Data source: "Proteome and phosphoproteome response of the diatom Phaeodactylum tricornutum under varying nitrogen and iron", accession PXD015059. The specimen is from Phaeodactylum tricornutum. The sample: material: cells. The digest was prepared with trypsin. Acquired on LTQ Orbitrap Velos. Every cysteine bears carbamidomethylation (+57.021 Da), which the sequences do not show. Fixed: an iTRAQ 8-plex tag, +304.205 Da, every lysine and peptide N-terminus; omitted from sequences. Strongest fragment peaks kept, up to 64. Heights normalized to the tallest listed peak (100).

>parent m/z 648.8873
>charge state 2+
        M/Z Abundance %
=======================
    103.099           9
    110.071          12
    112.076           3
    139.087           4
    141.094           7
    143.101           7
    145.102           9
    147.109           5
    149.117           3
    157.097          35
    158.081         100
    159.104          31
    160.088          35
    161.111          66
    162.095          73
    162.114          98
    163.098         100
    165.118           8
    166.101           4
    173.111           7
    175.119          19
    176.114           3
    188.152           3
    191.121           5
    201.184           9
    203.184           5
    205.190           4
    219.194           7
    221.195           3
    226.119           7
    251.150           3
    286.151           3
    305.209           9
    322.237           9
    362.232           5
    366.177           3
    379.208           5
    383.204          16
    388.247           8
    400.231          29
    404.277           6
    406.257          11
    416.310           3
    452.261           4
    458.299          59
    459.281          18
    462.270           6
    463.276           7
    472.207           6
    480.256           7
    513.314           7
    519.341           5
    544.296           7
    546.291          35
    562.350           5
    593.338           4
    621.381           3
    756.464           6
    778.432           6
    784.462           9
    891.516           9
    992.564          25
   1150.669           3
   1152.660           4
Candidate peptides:
1. TLQHIPQR	fairly confident, 90%
Mods: only the fixed ones; Chemical formula: C50[13C]7H97N18[15N]O15; Monoisotopic mass: 1295.7617 Da; Precursor mass error: -1.3 ppm; Bond coverage: 5 of 7; Precursor neutral mass: 1295.760 Da; Order taken from the database: Q3-H4, P6-Q7
Fragment matches: imm H (110.071), y1 (175.119), y2-NH3 (286.151), y3-NH3 (383.204), y3 (400.231), b1 (406.257), y4 (513.314), b2 (519.341), a4 (756.464), y6 (778.432), b4 (784.462), y7 (891.516)